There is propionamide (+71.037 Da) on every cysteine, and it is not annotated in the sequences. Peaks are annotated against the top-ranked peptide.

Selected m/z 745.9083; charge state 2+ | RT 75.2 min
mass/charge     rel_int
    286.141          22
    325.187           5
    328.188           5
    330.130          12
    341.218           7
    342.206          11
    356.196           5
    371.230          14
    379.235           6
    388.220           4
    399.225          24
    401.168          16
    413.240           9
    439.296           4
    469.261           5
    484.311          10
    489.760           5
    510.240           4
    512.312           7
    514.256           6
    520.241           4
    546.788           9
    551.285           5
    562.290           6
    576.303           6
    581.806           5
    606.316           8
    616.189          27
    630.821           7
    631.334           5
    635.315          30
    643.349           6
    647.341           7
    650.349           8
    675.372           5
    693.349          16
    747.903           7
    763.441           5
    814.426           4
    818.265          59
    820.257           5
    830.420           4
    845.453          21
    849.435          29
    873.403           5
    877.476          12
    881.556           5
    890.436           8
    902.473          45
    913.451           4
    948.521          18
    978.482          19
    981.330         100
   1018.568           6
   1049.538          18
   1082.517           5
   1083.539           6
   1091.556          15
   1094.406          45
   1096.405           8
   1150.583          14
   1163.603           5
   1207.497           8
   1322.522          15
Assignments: 635.315 is y5+; 845.453 is y7+; 902.473 is y8+; 1049.538 is y9+; 1150.583 is y10+; 341.218 is b3+; 630.821 is y11-H2O++
Proposed sequence: VLQTFGPIPEFSR
Confidence: 90%
Competing matches: none
Precursor mass error: +6.1 ppm; Explained intensity: 17%; Cleavages seen: 5 of 12; Protein: Lambda-crystallin homolog (CRYL1, Q9Y2S2); Precursor neutral mass: 1489.802 Da; Specificity: one end was not made by the enzyme; Order not fixed by the main ion series: V1-Q3, P7-I8, P9-R13

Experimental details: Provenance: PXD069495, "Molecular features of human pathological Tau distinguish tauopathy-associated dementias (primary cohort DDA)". The sample was sourced from Homo sapiens. Cleaved with trypsin. Instrument used: timsTOF Pro.